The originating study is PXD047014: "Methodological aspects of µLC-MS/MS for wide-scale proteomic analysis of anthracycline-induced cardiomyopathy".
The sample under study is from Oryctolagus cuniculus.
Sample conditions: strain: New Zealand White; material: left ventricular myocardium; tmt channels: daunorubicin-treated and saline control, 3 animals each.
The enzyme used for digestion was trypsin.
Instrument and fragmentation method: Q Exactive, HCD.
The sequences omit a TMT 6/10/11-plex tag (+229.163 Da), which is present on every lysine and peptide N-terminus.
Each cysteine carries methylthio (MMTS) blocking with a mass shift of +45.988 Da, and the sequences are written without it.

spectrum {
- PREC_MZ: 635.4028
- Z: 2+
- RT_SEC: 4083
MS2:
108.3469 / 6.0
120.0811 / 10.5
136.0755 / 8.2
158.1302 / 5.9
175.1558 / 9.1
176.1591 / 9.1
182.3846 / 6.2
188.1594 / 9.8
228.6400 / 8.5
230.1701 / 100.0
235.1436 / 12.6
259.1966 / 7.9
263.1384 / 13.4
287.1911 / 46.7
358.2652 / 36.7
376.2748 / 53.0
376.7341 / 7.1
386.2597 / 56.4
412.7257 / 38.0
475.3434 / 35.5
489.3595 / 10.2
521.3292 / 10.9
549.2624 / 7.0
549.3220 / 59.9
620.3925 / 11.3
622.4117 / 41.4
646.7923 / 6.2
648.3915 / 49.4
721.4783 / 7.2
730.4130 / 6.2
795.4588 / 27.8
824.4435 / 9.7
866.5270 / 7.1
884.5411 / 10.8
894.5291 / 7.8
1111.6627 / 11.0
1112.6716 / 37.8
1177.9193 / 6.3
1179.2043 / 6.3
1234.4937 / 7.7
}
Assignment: GVYVFVK (99%)
Molecular formula: C57[13C]8H102N10[15N]2O13
Monoisotopic mass: 1268.7898 Da
Share of listed intensity explained: 75%
Bonds covered: 6 of 6
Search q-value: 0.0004
Species: Oryctolagus cuniculus
Neutral mass: 1268.791 Da
Peak identities: cleaved tag (230.1701) | b3 (549.3220) | b2 (386.2597) | y1 (376.2748) | b4 (648.3915) | b1 (287.1911) | y3 (622.4117) | a2 (358.2652) | y2 (475.3434) | b5 (795.4588) | int. VY (263.1384) | int. VY-CO (235.1436) | a4 (620.3925) | a3 (521.3292) | y5 (884.5411) | imm. F (120.0811) | imm. Y (136.0755) | a1 (259.1966) | b6 (894.5291) | y4 (721.4783) | a6 (866.5270)